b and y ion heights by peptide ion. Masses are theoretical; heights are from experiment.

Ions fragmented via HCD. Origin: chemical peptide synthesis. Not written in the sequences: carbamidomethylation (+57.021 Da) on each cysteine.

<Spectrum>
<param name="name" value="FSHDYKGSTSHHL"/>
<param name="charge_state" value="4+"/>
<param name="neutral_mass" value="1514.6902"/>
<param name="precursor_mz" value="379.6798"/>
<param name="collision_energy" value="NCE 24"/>
<mass>132.102 136.078 203.614 235.108 247.130 269.161 297.653 343.842 369.680 372.167 382.184 406.220 427.871 433.728 456.881 462.206 487.194 493.252 515.259 572.773 594.299 624.276 738.353</mass>
<RelativeIntensity>8 13 3 4 5 18 5 97 23 6 3 10 39 15 100 6 47 13 7 11 6 9 6</RelativeIntensity>
<ann>"y1" "y3^3" "y3^2" "b2" "y4^2" "y2" "y5^2" "y9^3" "y7^2" "b3" "y10^3" "y3" "y11^3" "y8^2" "y12^3" "b12^3" "b4" "y4" "y9^2" "y10^2" "y5" "b11^2" "y7"</ann>
</Spectrum>

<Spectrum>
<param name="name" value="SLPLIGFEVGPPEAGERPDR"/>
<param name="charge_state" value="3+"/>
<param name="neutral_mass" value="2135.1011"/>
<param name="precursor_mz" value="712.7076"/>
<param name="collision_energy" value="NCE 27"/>
<mass>175.119 201.123 298.176 400.704 411.260 524.344 562.278 581.366 590.789 640.323 704.844 778.379 800.401 806.889 863.431 919.973 968.500</mass>
<RelativeIntensity>4 8 7 3 10 4 15 1 28 22 18 21 3 100 47 10 43</RelativeIntensity>
<ann>"y1" "b2" "b3" "y7^2" "b4" "b5" "y10^2" "b6" "y11^2" "y12^2" "y13^2" "y14^2" "y7" "y15^2" "y16^2" "y17^2" "y18^2"</ann>
</Spectrum>

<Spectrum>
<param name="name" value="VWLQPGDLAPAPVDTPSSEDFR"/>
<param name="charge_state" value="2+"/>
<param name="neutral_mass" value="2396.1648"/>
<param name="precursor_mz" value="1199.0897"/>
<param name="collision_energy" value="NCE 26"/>
<mass>175.119 286.155 322.187 399.239 437.214 527.298 566.257 624.350 625.288 653.289 681.372 709.333 744.852 796.399 837.374 909.483 935.945 938.421 980.520 999.974 1053.448 1056.516 1148.610 1249.570 1320.607 1344.731 1417.659 1488.697 1560.806 1601.781 1716.807 1773.829 1870.882</mass>
<RelativeIntensity>3 58 12 25 3 17 2 3 2 1 2 5 2 4 20 13 74 21 29 11 11 5 8 32 4 1 100 26 2 7 2 2 38</RelativeIntensity>
<ann>"y1" "b2" "y2" "b3" "y3" "b4" "y4" "b5" "y11^2" "y5" "b6" "y13^2" "y14^2" "b7" "y7" "b8" "y18^2" "y8" "b9" "y19^2" "y9" "y20^2" "b11" "y11" "y12" "b13" "y13" "y14" "b15" "y15" "y16" "y17" "y18"</ann>
</Spectrum>

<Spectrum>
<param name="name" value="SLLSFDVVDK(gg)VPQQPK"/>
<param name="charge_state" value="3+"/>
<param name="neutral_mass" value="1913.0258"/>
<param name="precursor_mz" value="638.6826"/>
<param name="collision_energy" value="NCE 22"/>
<mass>201.123 244.166 299.171 314.207 372.224 401.239 469.775 500.283 527.288 576.822 597.336 609.822 626.356 659.356 663.335 683.870 696.404 757.404 762.403 800.920 857.462 861.472 938.542 976.499 1053.569 1152.637 1218.636 1317.705</mass>
<RelativeIntensity>36 5 7 9 1 4 2 1 3 3 59 4 3 2 2 6 6 17 2 58 100 2 2 2 5 4 3 1</RelativeIntensity>
<ann>"b2" "y2" "y5^2" "b3" "y3" "b4" "y7^2" "y4" "y8^2" "y9^2" "y5" "b10^2" "y10^2" "b11^2" "b6" "y11^2" "y6" "y12^2" "b7" "y13^2" "y14^2" "b8" "y7" "b9" "y8" "y9" "b10" "b11"</ann>
</Spectrum>

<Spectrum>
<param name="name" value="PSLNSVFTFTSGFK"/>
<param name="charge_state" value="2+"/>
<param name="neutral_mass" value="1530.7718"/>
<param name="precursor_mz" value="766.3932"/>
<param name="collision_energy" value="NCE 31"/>
<mass>147.113 185.092 294.181 298.176 351.203 412.219 438.235 499.251 539.282 598.320 686.351 745.388 787.398 934.467 1033.535 1120.567 1234.610 1347.694 1434.726</mass>
<RelativeIntensity>9 47 5 17 12 25 17 12 19 6 19 2 35 100 37 45 46 22 21</RelativeIntensity>
<ann>"y1" "b2" "y2" "b3" "y3" "b4" "y4" "b5" "y5" "b6" "y6" "b7" "y7" "y8" "y9" "y10" "y11" "y12" "y13"</ann>
</Spectrum>

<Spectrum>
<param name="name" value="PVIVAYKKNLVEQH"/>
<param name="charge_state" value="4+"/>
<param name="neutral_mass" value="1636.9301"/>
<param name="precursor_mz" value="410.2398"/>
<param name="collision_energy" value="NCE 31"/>
<mass>156.077 197.128 284.135 310.213 409.281 413.178 434.238 480.318 498.285 512.246 579.817 615.336 664.870 867.468</mass>
<RelativeIntensity>100 11 3 7 3 7 1 2 3 4 2 6 4 2</RelativeIntensity>
<ann>"y1" "b2" "y2" "b3" "b4" "y3" "y7^2" "b5" "y8^2" "y4" "y9^2" "y10^2" "y11^2" "y7"</ann>
</Spectrum>

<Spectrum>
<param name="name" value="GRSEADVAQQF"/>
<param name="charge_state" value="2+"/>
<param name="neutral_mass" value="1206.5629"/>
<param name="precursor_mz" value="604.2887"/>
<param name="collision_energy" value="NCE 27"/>
<mass>166.086 214.130 294.145 308.638 358.172 393.691 422.203 430.204 457.720 493.241 501.242 521.749 616.269 715.337 786.374 914.433 1042.491</mass>
<RelativeIntensity>23 2 48 2 22 46 10 5 24 4 8 23 52 97 100 96 11</RelativeIntensity>
<ann>"y1" "b2" "y2" "b6^2" "b7^2" "b8^2" "y3" "b4" "b9^2" "y4" "b5" "b10^2" "b6" "b7" "b8" "b9" "b10"</ann>
</Spectrum>

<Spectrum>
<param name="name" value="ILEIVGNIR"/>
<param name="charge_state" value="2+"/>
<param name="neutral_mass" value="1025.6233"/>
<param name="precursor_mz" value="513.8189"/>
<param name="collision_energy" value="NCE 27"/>
<mass>175.119 227.175 279.672 288.203 336.214 356.218 402.246 457.277 459.267 469.302 558.336 568.370 671.420 800.462 913.547</mass>
<RelativeIntensity>2 44 3 1 1 30 3 3 38 6 48 1 40 100 14</RelativeIntensity>
<ann>"y1" "b2" "y5^2" "y2" "y6^2" "b3" "y3" "y8^2" "y4" "b4" "y5" "b5" "y6" "y7" "y8"</ann>
</Spectrum>

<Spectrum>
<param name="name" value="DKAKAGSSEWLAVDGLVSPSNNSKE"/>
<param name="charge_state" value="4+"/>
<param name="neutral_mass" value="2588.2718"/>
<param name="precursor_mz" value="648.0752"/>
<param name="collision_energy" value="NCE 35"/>
<mass>148.060 244.129 276.155 315.166 339.656 354.173 363.187 388.183 391.868 431.699 437.717 443.261 448.570 477.230 481.233 505.919 514.298 530.757 566.286 587.299 591.273 622.817 658.352 672.351 673.333 678.305 708.852 729.865 745.384 758.376 765.394 775.358 814.918 858.434 862.390 874.427 961.458 1060.506 1173.590 1244.627</mass>
<RelativeIntensity>100 16 19 8 2 2 9 98 2 38 7 7 3 10 3 3 6 20 11 37 16 69 10 22 11 27 20 13 11 53 4 91 12 4 74 11 20 9 5 4</RelativeIntensity>
<ann>"y1" "b2" "y2" "b3" "y6^2" "b10^3" "y3" "y7^2" "b11^3" "y8^2" "b9^2" "b4" "b13^3" "y4" "y9^2" "b15^3" "b5" "b10^2" "y11^2" "b11^2" "y5" "b12^2" "b7" "b13^2" "y13^2" "y6" "y14^2" "b14^2" "b8" "b15^2" "y15^2" "y7" "b16^2" "y16^2" "y8" "b9" "y9" "b10" "b11" "b12"</ann>
</Spectrum>

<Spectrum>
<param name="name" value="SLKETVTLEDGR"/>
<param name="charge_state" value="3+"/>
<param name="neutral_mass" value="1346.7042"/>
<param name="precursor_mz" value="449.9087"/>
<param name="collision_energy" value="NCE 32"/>
<mass>175.119 201.123 232.140 280.158 295.151 329.218 345.674 347.167 380.216 458.261 476.210 559.309 574.301 589.294 658.377 690.342 759.425 789.410 890.458 1019.500</mass>
<RelativeIntensity>8 9 89 2 5 3 1 44 4 16 100 35 1 57 13 42 6 1 1 1</RelativeIntensity>
<ann>"y1" "b2" "y2" "b5^2" "y5^2" "b3" "y6^2" "y3" "b7^2" "b4" "y4" "b5" "y10^2" "y5" "b6" "y6" "b7" "y7" "y8" "y9"</ann>
</Spectrum>

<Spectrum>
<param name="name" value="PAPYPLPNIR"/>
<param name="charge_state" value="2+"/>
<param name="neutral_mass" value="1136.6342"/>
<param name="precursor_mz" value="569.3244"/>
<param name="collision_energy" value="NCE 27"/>
<mass>169.097 175.119 266.150 355.221 429.213 436.753 485.279 499.299 520.798 612.383 709.436 872.499 969.552 1040.589</mass>
<RelativeIntensity>14 1 4 20 6 7 51 12 9 2 100 8 29 3</RelativeIntensity>
<ann>"b2" "y1" "b3" "y6^2" "b4" "y7^2" "y8^2" "y4" "y9^2" "y5" "y6" "y7" "y8" "y9"</ann>
</Spectrum>

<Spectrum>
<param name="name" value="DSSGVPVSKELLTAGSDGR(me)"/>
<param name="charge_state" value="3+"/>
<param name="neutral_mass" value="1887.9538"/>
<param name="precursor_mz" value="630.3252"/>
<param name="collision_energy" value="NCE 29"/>
<mass>181.095 189.135 203.066 246.156 339.164 347.120 361.183 395.706 446.188 448.215 493.743 505.237 550.285 576.274 580.817 624.333 657.351 673.867 677.321 722.394 764.896 790.405 800.439 822.410 843.955 903.489 986.479 1032.532 1099.563 1212.647 1247.659</mass>
<RelativeIntensity>5 2 6 22 4 17 6 1 23 8 2 42 3 28 3 25 1 2 34 100 1 14 10 1 5 7 7 6 9 1 3</RelativeIntensity>
<ann>"y3^2" "y1" "b2" "y2" "y7^2" "b4" "y3" "y8^2" "b5" "y4" "b10^2" "y5" "b11^2" "y6" "y11^2" "y12^2" "b13^2" "y13^2" "y7" "y14^2" "b16^2" "y8" "y16^2" "b17^2" "y17^2" "y9" "b10" "y10" "b11" "b12" "y12"</ann>
</Spectrum>

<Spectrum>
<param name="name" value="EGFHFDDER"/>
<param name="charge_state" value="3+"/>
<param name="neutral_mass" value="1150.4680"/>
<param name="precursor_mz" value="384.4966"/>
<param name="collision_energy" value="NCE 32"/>
<mass>175.119 304.162 409.675 419.188 483.209 511.720 534.215 681.284 818.343</mass>
<RelativeIntensity>38 100 34 29 4 3 22 42 6</RelativeIntensity>
<ann>"y1" "y2" "y6^2" "y3" "y7^2" "y8^2" "y4" "y5" "y6"</ann>
</Spectrum>

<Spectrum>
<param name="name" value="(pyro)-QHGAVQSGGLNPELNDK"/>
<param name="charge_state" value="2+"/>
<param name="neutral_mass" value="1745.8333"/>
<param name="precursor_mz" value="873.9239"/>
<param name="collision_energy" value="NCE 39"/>
<mass>147.113 249.098 262.140 306.120 376.183 377.157 476.225 489.267 604.284 618.309 691.316 715.362 748.337 805.359 829.405 918.443 999.511 1032.486 1056.532 1143.564</mass>
<RelativeIntensity>7 42 14 86 20 100 29 17 11 3 3 26 2 7 4 2 1 6 2 3</RelativeIntensity>
<ann>"y1" "b2" "y2" "b3" "y3" "b4" "b5" "y4" "b6" "y5" "b7" "y6" "b8" "b9" "y7" "b10" "y9" "b11" "y10" "y11"</ann>
</Spectrum>